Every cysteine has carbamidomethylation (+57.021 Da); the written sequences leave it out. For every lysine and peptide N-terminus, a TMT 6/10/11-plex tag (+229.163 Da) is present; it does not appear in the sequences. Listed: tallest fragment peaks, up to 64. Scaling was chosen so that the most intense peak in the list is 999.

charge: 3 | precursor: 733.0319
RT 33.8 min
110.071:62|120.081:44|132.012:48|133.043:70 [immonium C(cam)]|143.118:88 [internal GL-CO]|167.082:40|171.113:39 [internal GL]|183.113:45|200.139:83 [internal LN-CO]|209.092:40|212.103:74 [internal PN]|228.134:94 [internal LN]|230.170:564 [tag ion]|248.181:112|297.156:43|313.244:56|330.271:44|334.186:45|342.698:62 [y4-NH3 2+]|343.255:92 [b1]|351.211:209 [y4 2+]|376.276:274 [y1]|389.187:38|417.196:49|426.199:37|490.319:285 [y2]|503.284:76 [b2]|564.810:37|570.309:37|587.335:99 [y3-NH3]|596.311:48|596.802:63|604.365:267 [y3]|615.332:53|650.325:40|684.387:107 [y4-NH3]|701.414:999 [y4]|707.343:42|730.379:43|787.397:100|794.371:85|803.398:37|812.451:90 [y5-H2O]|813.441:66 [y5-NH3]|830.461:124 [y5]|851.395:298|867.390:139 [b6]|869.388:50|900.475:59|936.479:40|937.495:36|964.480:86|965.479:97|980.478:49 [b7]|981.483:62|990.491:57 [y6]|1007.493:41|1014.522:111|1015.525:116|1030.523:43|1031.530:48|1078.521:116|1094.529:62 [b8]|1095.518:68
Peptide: LCM[Dioxidation]GSGLNLCEPNNK, probable, 85% / anything else, outside chance, 15%
Monoisotopic mass: 2196.0743 Da | Mass error: -0.2 ppm | Bond coverage: 11 of 14 | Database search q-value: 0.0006 | Protein: Serotransferrin (TF, P02787) | Residues: 516-530 | Species: Homo sapiens | Measured neutral mass: 2196.074 Da

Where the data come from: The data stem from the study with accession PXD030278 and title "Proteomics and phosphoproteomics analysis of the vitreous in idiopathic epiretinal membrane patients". organism=Homo sapiens. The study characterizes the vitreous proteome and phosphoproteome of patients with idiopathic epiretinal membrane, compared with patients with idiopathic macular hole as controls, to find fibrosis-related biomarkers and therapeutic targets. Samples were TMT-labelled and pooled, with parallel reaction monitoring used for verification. Conditions of this sample: material: vitreous humor. Proteolysis: trypsin. How were the spectra acquired? On Orbitrap Exploris 480, using HCD.